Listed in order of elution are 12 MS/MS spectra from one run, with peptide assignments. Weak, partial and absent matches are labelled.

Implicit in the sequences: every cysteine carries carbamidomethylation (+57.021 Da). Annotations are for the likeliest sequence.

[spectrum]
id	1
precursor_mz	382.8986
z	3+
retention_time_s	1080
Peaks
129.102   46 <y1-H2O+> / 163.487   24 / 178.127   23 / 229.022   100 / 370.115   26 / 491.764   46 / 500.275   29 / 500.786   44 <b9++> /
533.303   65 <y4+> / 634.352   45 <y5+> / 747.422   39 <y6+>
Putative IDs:
* KATVLTTERK (confidence 0.90)
Calculated mass: 1145.6768 Da; Precursor error: -2.5 ppm; Intensity explained: 49%; Bond coverage: 4 of 9

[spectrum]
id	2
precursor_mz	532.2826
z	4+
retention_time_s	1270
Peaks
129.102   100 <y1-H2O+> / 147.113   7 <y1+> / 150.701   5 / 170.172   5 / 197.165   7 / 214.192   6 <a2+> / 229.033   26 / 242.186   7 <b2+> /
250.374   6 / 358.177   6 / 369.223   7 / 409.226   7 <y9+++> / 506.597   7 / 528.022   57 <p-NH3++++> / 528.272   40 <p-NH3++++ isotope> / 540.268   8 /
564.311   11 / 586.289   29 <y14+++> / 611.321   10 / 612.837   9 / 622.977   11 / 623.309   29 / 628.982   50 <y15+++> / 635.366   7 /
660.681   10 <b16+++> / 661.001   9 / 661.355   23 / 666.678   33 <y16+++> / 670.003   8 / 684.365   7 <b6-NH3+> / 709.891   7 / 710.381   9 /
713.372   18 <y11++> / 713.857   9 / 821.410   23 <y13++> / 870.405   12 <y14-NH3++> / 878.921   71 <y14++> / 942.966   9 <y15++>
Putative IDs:
* KLKDSEAELQRRHEQMK (confidence 0.90)
Calculated mass: 2125.1062 Da; Precursor error: -2.3 ppm; Intensity explained: 69%; Bond coverage: 7 of 16

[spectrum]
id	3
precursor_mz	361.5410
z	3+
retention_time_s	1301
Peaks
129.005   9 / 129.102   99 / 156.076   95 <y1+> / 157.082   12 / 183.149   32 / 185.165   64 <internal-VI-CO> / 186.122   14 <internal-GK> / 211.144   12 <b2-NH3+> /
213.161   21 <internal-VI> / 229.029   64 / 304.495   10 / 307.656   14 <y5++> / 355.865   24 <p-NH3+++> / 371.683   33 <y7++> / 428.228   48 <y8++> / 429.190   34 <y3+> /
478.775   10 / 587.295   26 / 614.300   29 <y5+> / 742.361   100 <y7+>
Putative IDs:
* KVIGAGKSWH (confidence 0.99)
Calculated mass: 1081.6033 Da; Precursor error: -1.9 ppm; Intensity explained: 65%; Bond coverage: 5 of 9

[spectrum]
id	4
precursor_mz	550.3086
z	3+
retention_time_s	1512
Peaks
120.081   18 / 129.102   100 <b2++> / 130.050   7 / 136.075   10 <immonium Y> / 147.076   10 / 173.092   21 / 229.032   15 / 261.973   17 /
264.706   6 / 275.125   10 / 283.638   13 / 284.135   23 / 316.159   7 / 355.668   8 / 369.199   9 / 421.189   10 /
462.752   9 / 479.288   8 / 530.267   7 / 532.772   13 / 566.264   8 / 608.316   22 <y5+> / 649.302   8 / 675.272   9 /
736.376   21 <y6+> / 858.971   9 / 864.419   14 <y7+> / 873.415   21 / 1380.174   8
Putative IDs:
* KKSTVLQQQYNRVG (confidence 0.90)
Calculated mass: 1647.9057 Da; Precursor error: -1.0 ppm; Intensity explained: 38%; Bond coverage: 4 of 13

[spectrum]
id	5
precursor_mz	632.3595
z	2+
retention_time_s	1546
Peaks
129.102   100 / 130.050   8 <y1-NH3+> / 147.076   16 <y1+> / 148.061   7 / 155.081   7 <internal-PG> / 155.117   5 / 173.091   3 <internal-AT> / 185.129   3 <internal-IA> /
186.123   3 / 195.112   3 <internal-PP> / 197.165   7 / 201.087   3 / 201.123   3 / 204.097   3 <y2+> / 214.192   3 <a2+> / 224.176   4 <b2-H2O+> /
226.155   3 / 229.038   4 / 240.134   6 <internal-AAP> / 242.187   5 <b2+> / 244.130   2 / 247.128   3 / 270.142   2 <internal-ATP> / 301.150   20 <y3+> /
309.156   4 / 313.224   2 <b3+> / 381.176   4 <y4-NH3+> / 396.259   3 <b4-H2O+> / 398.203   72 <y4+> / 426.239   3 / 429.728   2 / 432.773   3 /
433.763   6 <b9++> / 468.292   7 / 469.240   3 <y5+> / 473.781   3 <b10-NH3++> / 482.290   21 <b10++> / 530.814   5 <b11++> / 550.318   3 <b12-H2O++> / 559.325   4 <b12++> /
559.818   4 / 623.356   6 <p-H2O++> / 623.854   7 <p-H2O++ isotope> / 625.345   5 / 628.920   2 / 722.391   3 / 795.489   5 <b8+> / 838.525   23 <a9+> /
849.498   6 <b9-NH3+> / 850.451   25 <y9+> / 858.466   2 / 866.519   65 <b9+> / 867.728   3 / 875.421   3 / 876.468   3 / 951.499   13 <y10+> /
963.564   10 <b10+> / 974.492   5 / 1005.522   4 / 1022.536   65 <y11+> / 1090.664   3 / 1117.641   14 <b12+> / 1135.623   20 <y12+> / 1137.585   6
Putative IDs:
* KIATPRGAAPPGQ (confidence 0.99)
Calculated mass: 1262.7095 Da; Precursor error: -4.0 ppm; Intensity explained: 70%; Bond coverage: 9 of 12

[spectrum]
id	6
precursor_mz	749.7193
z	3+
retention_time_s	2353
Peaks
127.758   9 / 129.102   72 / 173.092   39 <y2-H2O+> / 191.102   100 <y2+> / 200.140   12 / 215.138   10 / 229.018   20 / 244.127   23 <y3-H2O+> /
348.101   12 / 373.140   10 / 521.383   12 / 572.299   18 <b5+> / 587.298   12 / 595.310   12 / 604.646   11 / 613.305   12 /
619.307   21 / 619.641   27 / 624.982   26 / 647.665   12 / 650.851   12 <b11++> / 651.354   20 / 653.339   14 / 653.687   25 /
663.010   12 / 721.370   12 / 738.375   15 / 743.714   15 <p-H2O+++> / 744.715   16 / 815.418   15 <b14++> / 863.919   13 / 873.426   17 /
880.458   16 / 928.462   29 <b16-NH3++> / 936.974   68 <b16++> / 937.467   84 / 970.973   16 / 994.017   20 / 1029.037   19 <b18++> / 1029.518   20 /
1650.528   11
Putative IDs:
* KTLNDKTENQKSLEENLATA (confidence 0.90)
Calculated mass: 2246.1390 Da; Precursor error: -1.3 ppm; Intensity explained: 36%; Bond coverage: 5 of 19

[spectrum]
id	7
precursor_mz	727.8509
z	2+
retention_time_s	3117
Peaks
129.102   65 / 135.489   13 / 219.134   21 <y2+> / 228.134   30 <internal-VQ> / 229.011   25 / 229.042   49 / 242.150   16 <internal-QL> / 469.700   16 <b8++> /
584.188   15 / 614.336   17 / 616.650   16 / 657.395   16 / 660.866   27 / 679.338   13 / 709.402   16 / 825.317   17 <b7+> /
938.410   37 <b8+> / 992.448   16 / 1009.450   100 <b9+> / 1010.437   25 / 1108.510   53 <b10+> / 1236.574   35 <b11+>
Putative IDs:
* KTTCSCSLAVQLS (confidence 0.90)
Calculated mass: 1453.6905 Da; Precursor error: -2.2 ppm; Intensity explained: 51%; Bond coverage: 5 of 12

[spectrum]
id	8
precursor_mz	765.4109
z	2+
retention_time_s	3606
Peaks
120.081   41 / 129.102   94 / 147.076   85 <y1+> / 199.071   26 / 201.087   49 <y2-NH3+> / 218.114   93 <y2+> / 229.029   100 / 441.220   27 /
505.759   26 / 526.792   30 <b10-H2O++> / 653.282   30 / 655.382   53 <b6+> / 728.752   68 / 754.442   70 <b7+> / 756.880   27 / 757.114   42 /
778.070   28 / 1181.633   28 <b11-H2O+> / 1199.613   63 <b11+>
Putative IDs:
* KLNVAEVTQSEIAQ (confidence 0.90)
Calculated mass: 1528.8097 Da; Precursor error: -1.6 ppm; Intensity explained: 48%; Bond coverage: 5 of 13

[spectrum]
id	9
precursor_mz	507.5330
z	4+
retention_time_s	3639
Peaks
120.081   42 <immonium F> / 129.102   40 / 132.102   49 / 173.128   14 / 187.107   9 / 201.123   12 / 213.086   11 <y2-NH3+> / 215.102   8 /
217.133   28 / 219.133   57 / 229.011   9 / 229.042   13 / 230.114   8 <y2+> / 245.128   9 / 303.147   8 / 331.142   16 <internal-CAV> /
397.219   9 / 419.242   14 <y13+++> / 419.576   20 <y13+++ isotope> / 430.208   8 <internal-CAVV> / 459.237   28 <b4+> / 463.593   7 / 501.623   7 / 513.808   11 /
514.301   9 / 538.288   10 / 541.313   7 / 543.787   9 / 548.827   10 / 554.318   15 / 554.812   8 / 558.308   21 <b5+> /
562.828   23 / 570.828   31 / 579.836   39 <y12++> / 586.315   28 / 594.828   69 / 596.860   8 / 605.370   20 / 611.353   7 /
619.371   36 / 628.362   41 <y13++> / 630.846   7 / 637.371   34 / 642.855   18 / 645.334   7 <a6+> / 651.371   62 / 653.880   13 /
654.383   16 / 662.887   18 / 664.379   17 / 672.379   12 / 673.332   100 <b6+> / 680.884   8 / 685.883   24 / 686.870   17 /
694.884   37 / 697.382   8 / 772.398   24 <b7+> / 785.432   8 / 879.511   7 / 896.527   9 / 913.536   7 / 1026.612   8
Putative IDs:
* KCAVVDVPFGGAKAGVKINP (confidence 0.90)
Calculated mass: 2026.1034 Da; Precursor error: -0.2 ppm; Intensity explained: 29%; Bond coverage: 6 of 19

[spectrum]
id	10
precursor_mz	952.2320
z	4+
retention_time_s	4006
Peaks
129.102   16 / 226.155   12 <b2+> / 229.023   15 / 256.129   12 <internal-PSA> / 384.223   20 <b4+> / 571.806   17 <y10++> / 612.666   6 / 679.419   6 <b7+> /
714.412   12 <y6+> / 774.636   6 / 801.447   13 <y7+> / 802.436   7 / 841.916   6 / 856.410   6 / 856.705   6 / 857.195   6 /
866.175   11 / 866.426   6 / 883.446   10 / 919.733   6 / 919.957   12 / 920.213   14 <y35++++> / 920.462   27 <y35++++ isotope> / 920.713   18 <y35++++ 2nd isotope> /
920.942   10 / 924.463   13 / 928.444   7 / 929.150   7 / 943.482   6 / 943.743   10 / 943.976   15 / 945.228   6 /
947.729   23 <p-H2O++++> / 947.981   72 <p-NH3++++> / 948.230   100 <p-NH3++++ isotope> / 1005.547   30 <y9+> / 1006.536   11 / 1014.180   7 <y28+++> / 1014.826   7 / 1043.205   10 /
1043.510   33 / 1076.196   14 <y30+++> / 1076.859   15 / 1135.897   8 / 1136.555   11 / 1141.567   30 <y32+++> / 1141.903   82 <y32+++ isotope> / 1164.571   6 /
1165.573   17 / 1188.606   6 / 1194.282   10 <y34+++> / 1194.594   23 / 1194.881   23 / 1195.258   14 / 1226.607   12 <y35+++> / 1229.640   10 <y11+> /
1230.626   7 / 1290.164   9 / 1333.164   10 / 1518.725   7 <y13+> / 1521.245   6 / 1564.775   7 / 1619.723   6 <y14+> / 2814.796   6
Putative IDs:
* KPSAPVVSGPAARATPQHTVSFTCESHGFSPRDITL (confidence 0.90)
Calculated mass: 3804.9006 Da; Precursor error: -0.4 ppm; Intensity explained: 57%; Bond coverage: 13 of 35

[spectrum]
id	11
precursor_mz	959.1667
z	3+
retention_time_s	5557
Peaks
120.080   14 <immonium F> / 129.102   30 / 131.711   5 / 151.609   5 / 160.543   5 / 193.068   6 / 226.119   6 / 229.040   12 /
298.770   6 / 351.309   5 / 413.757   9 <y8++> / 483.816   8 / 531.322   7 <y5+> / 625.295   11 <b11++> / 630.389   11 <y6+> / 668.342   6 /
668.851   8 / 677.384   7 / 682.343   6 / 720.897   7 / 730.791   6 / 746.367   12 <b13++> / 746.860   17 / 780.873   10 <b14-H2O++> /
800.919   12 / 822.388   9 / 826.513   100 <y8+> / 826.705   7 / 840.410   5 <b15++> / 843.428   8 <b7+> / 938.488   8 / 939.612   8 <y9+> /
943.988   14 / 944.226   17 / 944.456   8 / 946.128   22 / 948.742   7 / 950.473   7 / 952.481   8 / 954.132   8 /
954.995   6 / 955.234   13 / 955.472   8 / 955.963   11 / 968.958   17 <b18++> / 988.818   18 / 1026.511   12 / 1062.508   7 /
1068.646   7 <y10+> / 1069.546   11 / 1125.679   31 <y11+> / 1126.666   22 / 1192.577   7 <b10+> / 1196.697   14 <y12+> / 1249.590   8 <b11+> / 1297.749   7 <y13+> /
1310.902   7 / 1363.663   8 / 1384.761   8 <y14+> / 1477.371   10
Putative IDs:
* KTFSHELSDFGLESTAGEIPVVAIRTA (confidence 0.90)
Calculated mass: 2874.4763 Da; Precursor error: +0.7 ppm; Intensity explained: 42%; Bond coverage: 12 of 26

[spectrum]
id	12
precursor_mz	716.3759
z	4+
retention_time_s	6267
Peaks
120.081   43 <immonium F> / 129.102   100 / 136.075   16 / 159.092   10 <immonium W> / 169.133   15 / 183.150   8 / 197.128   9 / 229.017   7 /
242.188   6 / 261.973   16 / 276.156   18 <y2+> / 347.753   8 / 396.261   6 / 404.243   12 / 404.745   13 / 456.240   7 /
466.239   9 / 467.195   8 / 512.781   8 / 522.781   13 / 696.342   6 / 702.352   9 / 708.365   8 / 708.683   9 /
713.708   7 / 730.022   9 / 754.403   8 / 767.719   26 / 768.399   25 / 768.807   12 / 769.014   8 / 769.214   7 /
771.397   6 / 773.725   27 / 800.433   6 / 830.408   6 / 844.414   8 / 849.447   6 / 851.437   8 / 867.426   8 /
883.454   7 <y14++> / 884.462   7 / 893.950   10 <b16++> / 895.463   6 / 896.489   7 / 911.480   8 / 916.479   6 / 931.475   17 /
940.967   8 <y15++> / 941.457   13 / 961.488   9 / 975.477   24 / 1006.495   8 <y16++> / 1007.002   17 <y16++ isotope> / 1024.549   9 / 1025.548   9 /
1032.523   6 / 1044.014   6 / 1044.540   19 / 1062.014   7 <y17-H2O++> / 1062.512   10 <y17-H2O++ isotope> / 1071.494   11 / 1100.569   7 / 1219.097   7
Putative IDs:
* KVAKPVVEMDGDEMTRIIWQFIKE (confidence 0.60)

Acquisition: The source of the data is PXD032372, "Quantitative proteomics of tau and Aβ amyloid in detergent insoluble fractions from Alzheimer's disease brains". The sample material stems from Homo sapiens. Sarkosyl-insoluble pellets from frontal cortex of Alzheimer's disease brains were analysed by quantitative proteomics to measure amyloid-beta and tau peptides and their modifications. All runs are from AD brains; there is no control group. The sample: material: frontal cortex; clinical group: Alzheimer's disease. The proteins had been digested by Lys-N. Spectra were acquired by HCD fragmentation; the instrument was Orbitrap Eclipse.